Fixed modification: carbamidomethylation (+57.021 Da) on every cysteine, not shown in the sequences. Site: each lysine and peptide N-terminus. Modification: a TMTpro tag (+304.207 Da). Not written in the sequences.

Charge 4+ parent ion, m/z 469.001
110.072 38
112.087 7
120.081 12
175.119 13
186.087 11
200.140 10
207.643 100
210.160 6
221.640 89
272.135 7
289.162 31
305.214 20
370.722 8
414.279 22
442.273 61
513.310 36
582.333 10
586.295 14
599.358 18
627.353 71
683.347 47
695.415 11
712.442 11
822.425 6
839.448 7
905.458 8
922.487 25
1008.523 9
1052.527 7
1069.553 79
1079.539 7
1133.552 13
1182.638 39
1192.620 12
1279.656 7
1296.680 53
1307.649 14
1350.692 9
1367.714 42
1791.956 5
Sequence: HANIFM(+15.99)RPPAENR [0.99]
PTMs: oxidation on M6 | Elemental formula: C75[13C]7H130N24[15N]2O22S | Intensity explained: 77% | Backbone bonds with an ion: 9 of 12 | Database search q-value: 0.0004 | From protein: Matrix Gla protein (MGP, A0A9F2PLX0) | Species: Python bivittatus | Precursor neutral mass: 1871.975 Da | Order taken from the database: F5-M6, P9-E11
Interpreted peaks: 110.072 immonium H; 112.087 immonium R-NH3; 120.081 immonium F; 175.119 y1; 186.087 internal AN; 221.640 b1(2+); 272.135 y2-NH3; 289.162 y2; 305.214 whole tag; 370.722 b4(2+); 414.279 a1; 442.273 b1; 513.310 b2; 586.295 y5; 599.358 a3; 627.353 b3; 683.347 y6; 822.425 y7-NH3; 839.448 y7; 922.487 y8-CH4SO; 1069.553 y9-CH4SO; 1133.552 y9; 1182.638 y10-CH4SO; 1296.680 y11-CH4SO; 1367.714 b9-NH3

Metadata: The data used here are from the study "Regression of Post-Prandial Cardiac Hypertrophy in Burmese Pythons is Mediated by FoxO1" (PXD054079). The sample was obtained from Python bivittatus. Experimental condition: material: heart ventricle tissue; mixed: pooled feeding timepoints (TMT multiplex). The peptides come from proteins digested with trypsin. Run on Q Exactive HF-X. Charge deconvolution was applied to those fragments whose charge was readable.